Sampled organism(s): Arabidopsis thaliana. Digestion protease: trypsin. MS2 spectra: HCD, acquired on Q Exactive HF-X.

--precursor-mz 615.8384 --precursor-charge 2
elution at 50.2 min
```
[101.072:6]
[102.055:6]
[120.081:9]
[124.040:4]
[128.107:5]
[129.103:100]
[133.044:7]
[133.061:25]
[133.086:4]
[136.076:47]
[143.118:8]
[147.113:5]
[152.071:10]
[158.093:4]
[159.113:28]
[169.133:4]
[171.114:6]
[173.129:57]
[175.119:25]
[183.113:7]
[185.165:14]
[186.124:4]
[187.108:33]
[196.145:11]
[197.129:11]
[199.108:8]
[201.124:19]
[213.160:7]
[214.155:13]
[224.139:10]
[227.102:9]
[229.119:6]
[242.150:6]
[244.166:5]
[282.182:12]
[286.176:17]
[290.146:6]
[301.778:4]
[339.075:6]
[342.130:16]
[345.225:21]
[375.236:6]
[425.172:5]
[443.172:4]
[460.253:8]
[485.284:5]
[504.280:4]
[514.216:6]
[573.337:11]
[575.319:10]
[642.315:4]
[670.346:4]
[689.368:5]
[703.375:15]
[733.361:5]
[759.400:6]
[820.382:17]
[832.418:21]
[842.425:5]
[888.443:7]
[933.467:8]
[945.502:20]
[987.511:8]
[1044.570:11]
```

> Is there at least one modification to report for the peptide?
Nope.

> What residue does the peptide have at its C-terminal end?
Arginine, symbol R.

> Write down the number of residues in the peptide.
Number of residues: 11.

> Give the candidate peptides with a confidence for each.
SVVLEQAESLR - 99%

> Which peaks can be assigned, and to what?
* 175.119 = y1
* 375.236 = y3
* 504.280 = y4
* 575.319 = y5
* 703.375 = y6
* 832.418 = y7
* 945.502 = y8
* 1044.570 = y9
* 187.108 = b2
* 286.176 = b3
* 158.093 = y1-NH3
* 159.113 = a2
* 101.072 = Imm-Q
* 102.055 = Imm-E

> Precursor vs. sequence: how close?
Taking 615.8381 as the calculated m/z, the error equals +0.6 ppm.

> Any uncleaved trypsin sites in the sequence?
No, none.